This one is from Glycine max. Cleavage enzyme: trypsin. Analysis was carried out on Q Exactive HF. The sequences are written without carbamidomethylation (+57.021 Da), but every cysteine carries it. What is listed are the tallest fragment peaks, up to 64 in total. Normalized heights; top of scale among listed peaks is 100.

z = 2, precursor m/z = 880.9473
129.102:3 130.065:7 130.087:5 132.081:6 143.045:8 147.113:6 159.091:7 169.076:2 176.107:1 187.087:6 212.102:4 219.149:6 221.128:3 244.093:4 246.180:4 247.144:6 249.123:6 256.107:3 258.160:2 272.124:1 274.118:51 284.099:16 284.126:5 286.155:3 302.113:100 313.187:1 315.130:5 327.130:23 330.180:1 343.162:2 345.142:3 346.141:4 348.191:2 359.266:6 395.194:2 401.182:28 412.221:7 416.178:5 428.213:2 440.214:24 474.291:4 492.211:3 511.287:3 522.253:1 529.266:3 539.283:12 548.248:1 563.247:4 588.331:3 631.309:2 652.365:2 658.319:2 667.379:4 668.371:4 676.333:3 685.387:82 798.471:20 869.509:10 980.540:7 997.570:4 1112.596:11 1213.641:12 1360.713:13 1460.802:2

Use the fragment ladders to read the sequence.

Precursor m/z = 880.9473, charge = 2+, neutral mass = 1759.880 Da.

For the y series, read from the C-terminus and start from water plus a proton (19.018):
y1 147.113: +128.095 = K
y2 246.180: +99.067 = V
y3 359.266: +113.086 = L/I
y4 474.291: +115.025 = D
y5 588.331: +114.040 = N
y6 685.387: +97.056 = P
y7 798.471: +113.084 = L/I
y8 869.509: +71.038 = A
y9 997.570: +128.061 = Q
y10 1112.596: +115.026 = D
y11 1213.641: +101.045 = T
y12 1360.713: +147.072 = F
The gap from the last y ion to the whole peptide (MH+) is 400.17, which corresponds to a stretch of undetermined residues

Stepping through the b ions from the N-terminus, beginning from a proton (1.007):
b2 302.113: +301.106 = a gap, perhaps D + W
b3 401.182: +99.069 = V
b4 548.248: +147.066 = F

From these steps alone: [301.106 Da]VFTDQALPNDLVK. Mass does not tell L from I, so L stands for either.

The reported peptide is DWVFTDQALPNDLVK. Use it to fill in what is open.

The gap of 301.106 is DW, calculated 301.106.
The whole peptide comes to 1759.878 Da, against 1759.880 measured.

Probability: 99%
Annotation:
129.10	y1-H2O
130.09	y1-NH3
147.11	y1
159.09	imm(W)
212.10	internal PN
219.15	internal VF-CO
221.13	internal FT-CO
244.09	internal DQ
246.18	y2
247.14	internal VF
249.12	internal FT
258.16	internal WV-CO
274.12	a2
284.10	b2-H2O
286.16	internal WV
302.11	b2
313.19	internal QAL
315.13	internal DQA
327.13	internal PND
330.18	internal VFT-H2O
343.16	internal NDL
345.14	internal TDQ
348.19	internal VFT
359.27	y3
401.18	b3
416.18	internal TDQA
428.21	internal DQAL
440.21	internal LPND
474.29	y4
492.21	internal FTDQ
539.28	internal PNDLV
548.25	b4
588.33	y5
667.38	y6-H2O
685.39	y6
798.47	y7
869.51	y8
980.54	y9-NH3
997.57	y9
1112.60	y10
1213.64	y11
1360.71	y12